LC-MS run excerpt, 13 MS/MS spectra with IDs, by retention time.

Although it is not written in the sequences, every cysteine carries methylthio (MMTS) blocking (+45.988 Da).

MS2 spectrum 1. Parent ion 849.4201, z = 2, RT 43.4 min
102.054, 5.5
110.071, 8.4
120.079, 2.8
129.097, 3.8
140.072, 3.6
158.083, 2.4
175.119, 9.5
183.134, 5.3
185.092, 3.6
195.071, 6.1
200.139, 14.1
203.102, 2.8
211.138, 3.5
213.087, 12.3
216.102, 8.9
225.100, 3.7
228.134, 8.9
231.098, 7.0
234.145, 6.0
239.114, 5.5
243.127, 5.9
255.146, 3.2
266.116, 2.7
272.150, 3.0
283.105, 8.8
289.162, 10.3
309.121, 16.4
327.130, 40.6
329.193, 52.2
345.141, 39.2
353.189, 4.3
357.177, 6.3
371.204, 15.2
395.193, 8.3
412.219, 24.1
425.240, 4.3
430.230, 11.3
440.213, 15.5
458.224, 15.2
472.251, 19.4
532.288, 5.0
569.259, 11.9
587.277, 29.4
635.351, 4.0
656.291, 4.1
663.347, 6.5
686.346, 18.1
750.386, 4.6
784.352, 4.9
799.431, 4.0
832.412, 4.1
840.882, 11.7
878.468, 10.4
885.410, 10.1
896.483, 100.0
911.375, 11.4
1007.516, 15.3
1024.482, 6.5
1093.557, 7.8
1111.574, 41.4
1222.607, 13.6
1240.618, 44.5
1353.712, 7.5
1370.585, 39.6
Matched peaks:
a1	102.05
immonium H	110.07
int(NI-CO)	200.14
a2	203.10
b2-H2O	213.09
int(HS)	225.10
int(NI)	228.13
b2	231.10
y2	234.15
int(TH)	239.11
b3-H2O	327.13
b3	345.14
int(NIE)	357.18
y3	371.20
int(PIVD)	425.24
a4	430.23
b4-H2O	440.21
b4	458.22
y4	472.25
b5-H2O	569.26
b6-H2O	656.29
int(PIVDTH)	663.35
y6	686.35
b7-H2O	784.35
y7	799.43
y8-H2O	878.47
y8	896.48
y9-NH3	1007.52
b10-H2O	1093.56
y11-H2O	1222.61
y11	1240.62
y12	1353.71
Top candidate: ETNIESQPIVDTHSK - very strong, 99%
Modifications: none | Formula: C71H116N20O28 | Precursor error: -0.7 ppm

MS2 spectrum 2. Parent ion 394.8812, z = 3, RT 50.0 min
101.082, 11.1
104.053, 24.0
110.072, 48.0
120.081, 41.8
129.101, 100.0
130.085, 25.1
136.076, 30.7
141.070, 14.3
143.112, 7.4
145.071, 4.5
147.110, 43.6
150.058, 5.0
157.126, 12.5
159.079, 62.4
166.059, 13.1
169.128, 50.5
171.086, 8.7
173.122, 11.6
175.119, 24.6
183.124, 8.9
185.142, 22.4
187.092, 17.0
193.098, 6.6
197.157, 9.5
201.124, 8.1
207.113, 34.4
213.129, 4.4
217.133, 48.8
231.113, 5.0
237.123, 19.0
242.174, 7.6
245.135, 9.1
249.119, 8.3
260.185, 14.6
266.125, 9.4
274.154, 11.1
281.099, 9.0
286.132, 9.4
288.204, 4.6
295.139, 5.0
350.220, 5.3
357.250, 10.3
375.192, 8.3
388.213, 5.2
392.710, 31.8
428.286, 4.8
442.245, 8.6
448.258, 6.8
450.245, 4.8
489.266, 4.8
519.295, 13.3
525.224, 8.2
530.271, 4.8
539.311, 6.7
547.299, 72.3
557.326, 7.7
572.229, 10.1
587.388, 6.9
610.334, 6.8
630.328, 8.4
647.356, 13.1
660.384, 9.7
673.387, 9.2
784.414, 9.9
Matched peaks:
immonium M	104.05
immonium H	110.07
y1-H2O	129.10
y1-NH3	130.09
a2	159.08
int(IVH)	350.22
y7^2	392.71
y8^2	442.25
y4	448.26
y5	519.30
y6-NH3	630.33
y6	647.36
y7	784.41
Top candidate: DAIVHQAGMLK - very strong, 99%
Modifications: none | Formula: C51H87N15O15S | Precursor error: -0.8 ppm | Taxon: Gallus gallus

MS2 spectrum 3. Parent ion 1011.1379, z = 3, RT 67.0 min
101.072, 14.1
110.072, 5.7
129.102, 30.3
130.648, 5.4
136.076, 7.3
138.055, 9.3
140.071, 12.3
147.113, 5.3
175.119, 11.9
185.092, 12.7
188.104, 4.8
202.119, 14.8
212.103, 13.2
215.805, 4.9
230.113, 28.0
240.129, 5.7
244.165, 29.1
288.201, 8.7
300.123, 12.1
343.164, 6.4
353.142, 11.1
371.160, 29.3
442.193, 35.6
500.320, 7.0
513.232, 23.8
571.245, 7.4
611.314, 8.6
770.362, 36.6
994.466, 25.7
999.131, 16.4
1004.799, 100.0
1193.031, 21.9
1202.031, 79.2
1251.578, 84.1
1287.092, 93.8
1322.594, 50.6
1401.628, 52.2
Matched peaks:
a1	101.07
y1-H2O	129.10
y1	147.11
a2	202.12
b2-H2O	212.10
b2	230.11
y2	244.17
b3-NH3	300.12
b4-NH3	371.16
b5-NH3	442.19
y4	500.32
b6-NH3	513.23
b7-H2O	611.31
b21-H2O^2	1193.03
b21^2	1202.03
y20^2	1251.58
y21^2	1287.09
y22^2	1322.59
y24^2	1401.63
Top candidate: QTSAAAVEEEEEEEERQTENIEQKPK - strong, 90%
Modifications: none | Formula: C123H199N35O54 | Precursor error: +0.6 ppm | Taxon: Gallus gallus

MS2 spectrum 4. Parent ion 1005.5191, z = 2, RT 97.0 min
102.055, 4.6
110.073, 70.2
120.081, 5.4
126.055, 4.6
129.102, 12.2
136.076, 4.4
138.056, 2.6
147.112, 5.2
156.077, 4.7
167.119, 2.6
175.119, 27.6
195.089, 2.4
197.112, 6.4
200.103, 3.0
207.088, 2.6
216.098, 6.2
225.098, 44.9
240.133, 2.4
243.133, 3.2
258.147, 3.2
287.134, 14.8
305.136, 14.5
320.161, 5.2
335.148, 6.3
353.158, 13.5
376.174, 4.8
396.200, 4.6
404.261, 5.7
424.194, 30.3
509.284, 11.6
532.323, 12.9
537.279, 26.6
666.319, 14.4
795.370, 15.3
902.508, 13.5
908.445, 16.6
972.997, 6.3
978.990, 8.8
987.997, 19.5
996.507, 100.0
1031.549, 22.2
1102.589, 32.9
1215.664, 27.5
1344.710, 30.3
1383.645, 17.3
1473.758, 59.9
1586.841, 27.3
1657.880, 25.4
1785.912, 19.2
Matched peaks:
immonium E	102.06
immonium H	110.07
y1	175.12
int(QA)	200.10
b2-H2O	207.09
int(SQ)	216.10
b2	225.10
int(IE)	243.13
int(SQA)	287.13
b3-H2O	335.15
b3	353.16
a4	396.20
y3	404.26
b4	424.19
a5	509.28
y4	532.32
b5	537.28
b6	666.32
b7	795.37
y7	902.51
b8	908.45
precursor-H2O^2	996.51
y8	1031.55
y9	1102.59
y10	1215.66
y11	1344.71
y12	1473.76
y13	1586.84
y14	1657.88
Top candidate: HSQAIEELAEQLEQTKR - very strong, 99%
Modifications: none | Formula: C84H140N26O31 | Precursor error: +2.9 ppm | Taxon: Gallus gallus

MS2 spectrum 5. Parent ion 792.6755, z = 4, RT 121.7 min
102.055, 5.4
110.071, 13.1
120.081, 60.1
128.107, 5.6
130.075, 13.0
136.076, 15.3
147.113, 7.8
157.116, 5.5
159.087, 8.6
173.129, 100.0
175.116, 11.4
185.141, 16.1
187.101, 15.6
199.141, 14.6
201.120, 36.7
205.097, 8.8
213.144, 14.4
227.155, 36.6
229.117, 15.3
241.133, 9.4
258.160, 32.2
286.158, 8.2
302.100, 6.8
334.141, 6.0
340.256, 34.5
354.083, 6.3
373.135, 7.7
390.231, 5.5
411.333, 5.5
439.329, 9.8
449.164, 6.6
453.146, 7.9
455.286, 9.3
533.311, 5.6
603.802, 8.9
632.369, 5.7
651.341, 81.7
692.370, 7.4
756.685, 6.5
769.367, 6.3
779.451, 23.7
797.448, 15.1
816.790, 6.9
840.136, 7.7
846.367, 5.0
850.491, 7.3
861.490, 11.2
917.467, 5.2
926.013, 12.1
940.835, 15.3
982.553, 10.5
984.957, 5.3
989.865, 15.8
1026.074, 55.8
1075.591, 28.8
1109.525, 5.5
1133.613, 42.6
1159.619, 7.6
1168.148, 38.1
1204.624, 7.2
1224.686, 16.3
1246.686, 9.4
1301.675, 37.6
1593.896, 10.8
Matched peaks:
immonium E	102.06
immonium H	110.07
immonium F	120.08
a2	173.13
y1	175.12
b2	201.12
int(FG)	205.10
int(GED)	302.10
int(FGE)	334.14
int(GEDA)	373.14
y7^2	390.23
int(FGED)	449.16
y13^2	692.37
y7	779.45
y15^2	797.45
y23^3	816.79
y8	850.49
y16^2	861.49
y17^2	926.01
y27^3	940.84
y18^2	982.55
y28^3	989.87
y19^2	1026.07
y20^2	1075.59
y11	1133.61
b22^2	1159.62
y22^2	1168.15
y23^2	1224.69
y12	1246.69
y15	1593.90
Top candidate: SIFGEDALANVSIEKPIHLGPEAPVTGHIR - very strong, 99%
Modifications: none | Formula: C142H227N39O43 | Precursor error: -1.5 ppm | Taxon: Gallus gallus

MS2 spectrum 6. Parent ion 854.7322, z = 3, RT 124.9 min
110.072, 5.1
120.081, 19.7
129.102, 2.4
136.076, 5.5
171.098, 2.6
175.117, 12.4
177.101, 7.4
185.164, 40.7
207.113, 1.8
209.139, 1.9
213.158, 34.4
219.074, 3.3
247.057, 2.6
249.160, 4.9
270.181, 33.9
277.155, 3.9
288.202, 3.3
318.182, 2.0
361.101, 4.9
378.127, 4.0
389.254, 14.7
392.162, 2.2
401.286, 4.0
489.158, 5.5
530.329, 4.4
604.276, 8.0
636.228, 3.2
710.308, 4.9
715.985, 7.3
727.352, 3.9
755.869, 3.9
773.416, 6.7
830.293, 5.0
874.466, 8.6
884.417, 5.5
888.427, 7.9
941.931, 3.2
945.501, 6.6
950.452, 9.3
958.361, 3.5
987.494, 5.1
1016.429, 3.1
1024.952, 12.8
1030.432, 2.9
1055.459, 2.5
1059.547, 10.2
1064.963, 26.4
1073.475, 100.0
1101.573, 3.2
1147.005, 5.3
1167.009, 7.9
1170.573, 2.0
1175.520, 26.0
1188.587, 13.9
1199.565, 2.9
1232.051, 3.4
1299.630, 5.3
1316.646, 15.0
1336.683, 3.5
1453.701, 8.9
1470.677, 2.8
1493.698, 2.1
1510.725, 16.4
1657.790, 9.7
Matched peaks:
immonium H	110.07
immonium F	120.08
y1	175.12
a2	185.16
b2	213.16
int(PC)	247.06
b3	270.18
y2	288.20
int(LGF)	318.18
int(PCN)	361.10
y3	401.29
int(PCNQ)	489.16
y4	530.33
int(PCNQF)	636.23
y12^2	727.35
y13^2	755.87
y6	773.42
y7	874.47
y15-H2O^2	884.42
y16-NH3^2	941.93
y8	945.50
y16^2	950.45
y17-NH3^2	1016.43
y17^2	1024.95
y9	1059.55
y18-NH3^2	1064.96
y18^2	1073.48
y19^2	1147.01
y20-NH3^2	1167.01
y10-H2O	1170.57
y20^2	1175.52
y10	1188.59
y21^2	1232.05
y11-NH3	1299.63
y11	1316.65
y12	1453.70
y13-NH3	1493.70
y13	1510.73
y14	1657.79
Top candidate: VLGFPCNQFGHQENATNEEILR - very strong, 99%
Modifications: only the fixed ones | Formula: C110H168N32O35S2 | Precursor error: -1.7 ppm

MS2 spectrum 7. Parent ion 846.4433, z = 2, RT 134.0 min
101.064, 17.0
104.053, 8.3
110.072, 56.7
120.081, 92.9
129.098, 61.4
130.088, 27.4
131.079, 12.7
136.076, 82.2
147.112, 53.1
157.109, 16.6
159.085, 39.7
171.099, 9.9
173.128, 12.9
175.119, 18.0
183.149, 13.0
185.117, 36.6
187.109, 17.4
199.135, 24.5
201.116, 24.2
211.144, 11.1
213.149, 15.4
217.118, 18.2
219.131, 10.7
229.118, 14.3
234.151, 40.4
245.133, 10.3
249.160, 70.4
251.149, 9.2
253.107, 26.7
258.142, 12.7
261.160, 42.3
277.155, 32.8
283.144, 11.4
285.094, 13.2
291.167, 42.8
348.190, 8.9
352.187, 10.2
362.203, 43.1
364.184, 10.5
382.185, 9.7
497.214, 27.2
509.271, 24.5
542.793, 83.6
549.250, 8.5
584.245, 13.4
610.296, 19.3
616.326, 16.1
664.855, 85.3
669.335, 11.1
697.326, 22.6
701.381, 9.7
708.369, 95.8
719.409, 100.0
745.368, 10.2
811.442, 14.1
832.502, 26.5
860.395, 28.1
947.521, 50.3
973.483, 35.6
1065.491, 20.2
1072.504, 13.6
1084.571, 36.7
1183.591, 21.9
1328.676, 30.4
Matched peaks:
immonium H	110.07
immonium F	120.08
y1-NH3	130.09
immonium Y	136.08
y1	147.11
int(IP-CO)	183.15
int(IP)	211.14
y2-NH3	217.12
int(DI)	229.12
a2	249.16
int(LF)	261.16
b2	277.16
y3	291.17
y4	362.20
b3	364.18
int(PFH)	382.19
int(PFHD)	497.21
y5	509.27
y10^2	542.79
int(PFHDI)	610.30
y11^2	616.33
y12^2	664.86
y13^2	708.37
y7	719.41
b6	745.37
y8	832.50
b7	860.40
y9	947.52
b8	973.48
y10	1084.57
Top candidate: YISPFHDIPLFAGSK - very strong, 99%
Modifications: none | Formula: C82H118N18O21 | Precursor error: +0.1 ppm | Taxon: Gallus gallus

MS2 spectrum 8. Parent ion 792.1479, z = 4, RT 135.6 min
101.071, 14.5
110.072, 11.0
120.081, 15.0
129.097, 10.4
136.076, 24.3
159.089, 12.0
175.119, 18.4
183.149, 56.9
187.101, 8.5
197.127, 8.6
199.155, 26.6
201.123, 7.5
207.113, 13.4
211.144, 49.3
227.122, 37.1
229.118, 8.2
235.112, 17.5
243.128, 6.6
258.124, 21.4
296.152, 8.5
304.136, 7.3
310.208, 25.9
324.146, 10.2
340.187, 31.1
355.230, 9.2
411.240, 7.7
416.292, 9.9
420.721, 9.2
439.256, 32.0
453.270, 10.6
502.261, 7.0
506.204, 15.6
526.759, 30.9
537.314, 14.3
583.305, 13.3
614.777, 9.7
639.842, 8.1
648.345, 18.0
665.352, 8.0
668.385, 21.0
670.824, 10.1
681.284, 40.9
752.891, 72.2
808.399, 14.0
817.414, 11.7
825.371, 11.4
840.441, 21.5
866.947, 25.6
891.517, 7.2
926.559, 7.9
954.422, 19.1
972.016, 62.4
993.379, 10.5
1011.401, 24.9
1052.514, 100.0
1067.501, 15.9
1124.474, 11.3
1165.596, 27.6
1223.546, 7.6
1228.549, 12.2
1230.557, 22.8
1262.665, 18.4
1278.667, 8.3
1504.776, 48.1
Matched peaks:
immonium Q	101.07
immonium H	110.07
immonium Y	136.08
y1	175.12
int(PI-CO)	183.15
int(VP)	197.13
int(SI)	201.12
a2	207.11
int(PI)	211.14
int(VE)	229.12
int(PEI)	340.19
y3	416.29
y7^2	420.72
int(PIVE)	439.26
int(PEIL)	453.27
y13^3	502.26
y9^2	526.76
y10^2	583.31
y11^2	639.84
y17^3	648.35
int(PIVEPE)	665.35
y5	668.39
y13^2	752.89
y14-H2O^2	808.40
y14^2	817.41
y7	840.44
y15^2	866.95
y17^2	972.02
b9-H2O	993.38
b9	1011.40
y9	1052.51
b10	1124.47
y10	1165.60
b11	1223.55
y11	1278.67
y13	1504.78
Top candidate: YASICQQNGIVPIVEPEILPDGDHDLKR - very strong, 99%
Modifications: only the fixed ones | Formula: C138H221N37O44S2 | Precursor error: -0.3 ppm

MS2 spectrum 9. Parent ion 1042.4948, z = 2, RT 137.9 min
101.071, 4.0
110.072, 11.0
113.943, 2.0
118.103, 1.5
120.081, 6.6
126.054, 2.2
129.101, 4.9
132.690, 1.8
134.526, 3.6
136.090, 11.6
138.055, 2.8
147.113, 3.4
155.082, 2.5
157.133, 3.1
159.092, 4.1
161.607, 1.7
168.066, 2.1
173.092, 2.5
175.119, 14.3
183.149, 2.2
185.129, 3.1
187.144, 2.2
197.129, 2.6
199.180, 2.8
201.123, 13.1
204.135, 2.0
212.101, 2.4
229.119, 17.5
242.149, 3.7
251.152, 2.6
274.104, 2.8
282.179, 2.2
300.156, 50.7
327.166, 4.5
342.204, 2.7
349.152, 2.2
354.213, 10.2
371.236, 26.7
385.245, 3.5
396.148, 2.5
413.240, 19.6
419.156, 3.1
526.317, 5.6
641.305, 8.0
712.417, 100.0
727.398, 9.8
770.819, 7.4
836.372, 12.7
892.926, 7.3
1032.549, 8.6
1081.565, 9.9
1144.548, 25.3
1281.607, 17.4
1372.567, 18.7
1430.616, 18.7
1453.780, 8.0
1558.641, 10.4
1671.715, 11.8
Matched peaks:
immonium Q	101.07
immonium H	110.07
int(IA-CO)	157.13
y1	175.12
int(IA)	185.13
int(PV)	197.13
a2	201.12
b2	229.12
int(LQ)	242.15
b3	300.16
y3-NH3	354.21
y3	371.24
a4	385.25
b4	413.24
b5	526.32
y11^2	641.31
y6	712.42
y13-H2O^2	770.82
y14^2	836.37
y15^2	892.93
y10	1144.55
y11	1281.61
b12	1372.57
y12	1430.62
y13	1558.64
Top candidate: DIAILQCHGEMDPMIPVR - very strong, 99%
Modifications: only the fixed ones | Formula: C88H146N24O26S4 | Precursor error: +1.3 ppm | Taxon: Gallus gallus

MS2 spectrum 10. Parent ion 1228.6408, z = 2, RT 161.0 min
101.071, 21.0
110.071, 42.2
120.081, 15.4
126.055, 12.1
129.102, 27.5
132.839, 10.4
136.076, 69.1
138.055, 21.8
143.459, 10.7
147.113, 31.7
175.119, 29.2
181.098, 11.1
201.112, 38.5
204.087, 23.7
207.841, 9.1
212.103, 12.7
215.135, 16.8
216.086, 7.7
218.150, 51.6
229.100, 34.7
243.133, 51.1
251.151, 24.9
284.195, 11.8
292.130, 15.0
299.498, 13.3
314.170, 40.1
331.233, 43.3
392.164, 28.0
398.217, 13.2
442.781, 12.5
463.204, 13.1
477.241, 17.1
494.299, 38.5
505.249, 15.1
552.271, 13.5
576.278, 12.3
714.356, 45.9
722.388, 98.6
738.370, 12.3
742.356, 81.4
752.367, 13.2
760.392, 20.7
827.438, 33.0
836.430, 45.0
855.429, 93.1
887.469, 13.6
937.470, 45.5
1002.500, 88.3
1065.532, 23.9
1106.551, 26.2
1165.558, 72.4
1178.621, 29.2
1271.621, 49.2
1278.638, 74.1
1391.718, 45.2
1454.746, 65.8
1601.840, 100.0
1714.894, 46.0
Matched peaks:
immonium Q	101.07
immonium H	110.07
immonium F	120.08
y1-H2O	129.10
immonium Y	136.08
y1	147.11
int(NP)	212.10
y2	218.15
int(PM)	229.10
b2	243.13
int(HL)	251.15
int(YQ)	292.13
b3	314.17
y3	331.23
int(PMY)	392.16
int(HLF)	398.22
b4	477.24
y4	494.30
int(PMYL)	505.25
int(PMYLA)	576.28
a6	714.36
y6	722.39
b6	742.36
b12^2	760.39
a7	827.44
y7	836.43
b7	855.43
y8	937.47
b8	1002.50
y9	1065.53
b9	1165.56
y10	1178.62
b10	1278.64
b11	1391.72
y12	1454.75
y13	1601.84
y14	1714.89
Top candidate: LEAYQHLFYLLQTNPMYLAK - very strong, 99%
Modifications: none | Formula: C117H174N26O30S | Precursor error: +2.5 ppm | Taxon: Gallus gallus

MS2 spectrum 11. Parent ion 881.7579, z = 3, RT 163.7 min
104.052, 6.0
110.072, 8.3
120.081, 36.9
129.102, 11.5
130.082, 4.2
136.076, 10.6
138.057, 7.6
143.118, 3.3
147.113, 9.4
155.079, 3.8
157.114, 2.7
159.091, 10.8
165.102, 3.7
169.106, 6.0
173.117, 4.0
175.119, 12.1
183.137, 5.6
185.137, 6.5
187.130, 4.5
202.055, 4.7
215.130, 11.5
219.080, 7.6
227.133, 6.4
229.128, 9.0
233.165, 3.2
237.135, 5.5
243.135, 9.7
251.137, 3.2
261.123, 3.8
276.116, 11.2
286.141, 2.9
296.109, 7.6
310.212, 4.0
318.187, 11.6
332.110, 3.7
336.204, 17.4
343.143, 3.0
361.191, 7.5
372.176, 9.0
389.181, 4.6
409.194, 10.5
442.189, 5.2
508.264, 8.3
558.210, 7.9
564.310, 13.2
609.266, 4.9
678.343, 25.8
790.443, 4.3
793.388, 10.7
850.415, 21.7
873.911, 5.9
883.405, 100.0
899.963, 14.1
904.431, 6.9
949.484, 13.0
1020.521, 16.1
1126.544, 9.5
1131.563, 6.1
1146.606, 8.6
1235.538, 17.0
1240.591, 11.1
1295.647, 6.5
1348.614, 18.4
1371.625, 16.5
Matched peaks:
immonium M	104.05
immonium H	110.07
immonium F	120.08
y1-H2O	129.10
y1	147.11
b2	237.14
int(DGI)	286.14
y2	296.11
b3-H2O	318.19
int(TDD)	332.11
b3	336.20
int(PMN)	343.14
y3	409.19
y4	508.26
b11-H2O^2	609.27
b6	678.34
y7	793.39
y8	850.42
b8	904.43
y9	949.48
y10	1020.52
y11-NH3	1131.56
b11	1235.54
y12	1295.65
b12	1348.61
Top candidate: HVVPMNPETDDLFQAVGDGIVLCK - very strong, 99%
Modifications: only the fixed ones | Formula: C115H183N29O36S3 | Precursor error: -0.9 ppm | Taxon: Gallus gallus

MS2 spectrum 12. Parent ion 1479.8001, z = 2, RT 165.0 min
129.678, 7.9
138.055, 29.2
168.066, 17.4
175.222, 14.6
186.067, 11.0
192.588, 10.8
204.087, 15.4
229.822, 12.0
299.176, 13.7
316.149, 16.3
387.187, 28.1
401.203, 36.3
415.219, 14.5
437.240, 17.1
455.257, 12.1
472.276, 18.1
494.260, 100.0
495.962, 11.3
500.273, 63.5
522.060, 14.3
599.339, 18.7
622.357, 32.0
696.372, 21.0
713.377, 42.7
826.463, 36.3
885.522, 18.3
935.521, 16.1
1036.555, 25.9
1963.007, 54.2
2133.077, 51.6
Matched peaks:
int(TDV)	316.15
b4	401.20
int(TDVV)	415.22
a5	472.28
y4	494.26
b5	500.27
b6	599.34
y5	622.36
b7	713.38
b8	826.46
y8	935.52
y9	1036.56
y19	1963.01
Top candidate: AITDVVNIGIGGSDLGPLMVTEALKPYSK - strong, 90%
Modifications: none | Formula: C132H220N32O42S | Precursor error: +2.5 ppm | Taxon: Gallus gallus

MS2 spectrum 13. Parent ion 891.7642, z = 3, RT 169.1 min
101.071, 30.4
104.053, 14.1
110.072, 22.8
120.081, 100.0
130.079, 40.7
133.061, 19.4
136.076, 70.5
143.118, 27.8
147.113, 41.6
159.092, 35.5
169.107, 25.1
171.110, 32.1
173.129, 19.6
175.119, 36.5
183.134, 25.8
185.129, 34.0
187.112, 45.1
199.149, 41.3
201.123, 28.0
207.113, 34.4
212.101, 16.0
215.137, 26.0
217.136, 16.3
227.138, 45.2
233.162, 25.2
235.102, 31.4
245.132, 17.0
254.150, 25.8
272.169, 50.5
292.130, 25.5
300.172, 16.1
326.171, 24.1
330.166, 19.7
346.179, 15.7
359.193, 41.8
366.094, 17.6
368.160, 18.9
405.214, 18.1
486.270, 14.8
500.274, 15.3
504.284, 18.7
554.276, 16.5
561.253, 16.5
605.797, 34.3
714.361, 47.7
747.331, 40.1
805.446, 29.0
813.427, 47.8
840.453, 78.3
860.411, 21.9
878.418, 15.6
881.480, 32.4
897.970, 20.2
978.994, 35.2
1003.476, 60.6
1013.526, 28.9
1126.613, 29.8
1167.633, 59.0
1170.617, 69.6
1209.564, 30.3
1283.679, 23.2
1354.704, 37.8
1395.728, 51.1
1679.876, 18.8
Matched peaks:
immonium Q	101.07
immonium M	104.05
y1	147.11
immonium W	159.09
b3^2	201.12
a2	217.14
b2	245.13
b5^2	300.17
y3	359.19
y5	561.25
b11^2	605.80
b6	714.36
y6	747.33
b7	813.43
y7	860.41
Top candidate: IMRPTDVPDQGLLCDLLWSDPDK - very strong, 99%
Modifications: only the fixed ones | Formula: C116H185N29O37S3 | Precursor error: +2.2 ppm

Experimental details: Derived from Gallus gallus. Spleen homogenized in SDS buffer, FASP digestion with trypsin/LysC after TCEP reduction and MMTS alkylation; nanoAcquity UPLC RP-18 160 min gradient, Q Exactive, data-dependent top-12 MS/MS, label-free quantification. Sample details: strain: specific-pathogen-free White Leghorn; material: spleen; time: 4 days post-infection. Digested with trypsin. The experiment used Q Exactive as its mass spectrometer.